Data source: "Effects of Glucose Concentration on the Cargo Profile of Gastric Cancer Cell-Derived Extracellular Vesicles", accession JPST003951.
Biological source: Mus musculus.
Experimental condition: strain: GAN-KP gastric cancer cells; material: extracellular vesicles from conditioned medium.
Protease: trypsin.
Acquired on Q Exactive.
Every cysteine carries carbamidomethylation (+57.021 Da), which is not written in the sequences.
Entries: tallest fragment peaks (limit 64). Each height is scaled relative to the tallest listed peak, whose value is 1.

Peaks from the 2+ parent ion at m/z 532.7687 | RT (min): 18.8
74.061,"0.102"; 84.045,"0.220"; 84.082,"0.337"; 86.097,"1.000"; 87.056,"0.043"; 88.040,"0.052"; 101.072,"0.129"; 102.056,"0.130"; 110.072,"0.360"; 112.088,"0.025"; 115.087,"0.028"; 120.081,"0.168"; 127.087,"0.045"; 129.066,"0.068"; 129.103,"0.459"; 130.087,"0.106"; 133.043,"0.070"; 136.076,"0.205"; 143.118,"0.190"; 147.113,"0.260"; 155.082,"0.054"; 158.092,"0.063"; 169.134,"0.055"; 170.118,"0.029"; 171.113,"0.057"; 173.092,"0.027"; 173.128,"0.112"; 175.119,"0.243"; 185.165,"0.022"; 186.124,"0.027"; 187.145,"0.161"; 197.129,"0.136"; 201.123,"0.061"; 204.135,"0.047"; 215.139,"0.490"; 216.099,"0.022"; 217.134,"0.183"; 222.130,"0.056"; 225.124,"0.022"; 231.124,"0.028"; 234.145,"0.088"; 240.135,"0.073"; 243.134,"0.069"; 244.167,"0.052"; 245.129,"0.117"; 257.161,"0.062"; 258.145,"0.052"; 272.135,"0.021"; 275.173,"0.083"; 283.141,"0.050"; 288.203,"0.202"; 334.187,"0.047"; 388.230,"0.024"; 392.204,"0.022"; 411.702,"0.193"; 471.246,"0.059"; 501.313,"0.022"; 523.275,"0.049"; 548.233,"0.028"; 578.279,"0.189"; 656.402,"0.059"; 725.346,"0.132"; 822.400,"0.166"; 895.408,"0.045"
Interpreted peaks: 84.05 [immonium E-H2O]; 84.08 [immonium K-NH3]; 86.10 [immonium L/I]; 101.07 [immonium Q]; 102.06 [a1]; 120.08 [immonium F]; 129.10 [y1-H2O]; 130.09 [y1-NH3]; 147.11 [y1]; 215.14 [a2]; 225.12 [b2-H2O]; 243.13 [b2]; 257.16 [y2-H2O]; 258.15 [y2-NH3]; 275.17 [y2]; 411.70 [y7^2]; 548.23 [internal PFSSE]; 578.28 [y5]; 725.35 [y6]; 822.40 [y7]
Top hit: EIPFSSEQK
How sure: 99%
Close rivals: none
Modified residues: none
Formula: C47H73N11O17
Monoisotopic mass: 1063.5186 Da
Precursor error: +4.0 ppm
Explained intensity: 55%
Bonds covered: 5 of 8
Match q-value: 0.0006
Protein: Calcium-transporting ATPase type 2C member 2 (Atp2c2, A7L9Z8)
Position in protein: 480-488
Species: Mus musculus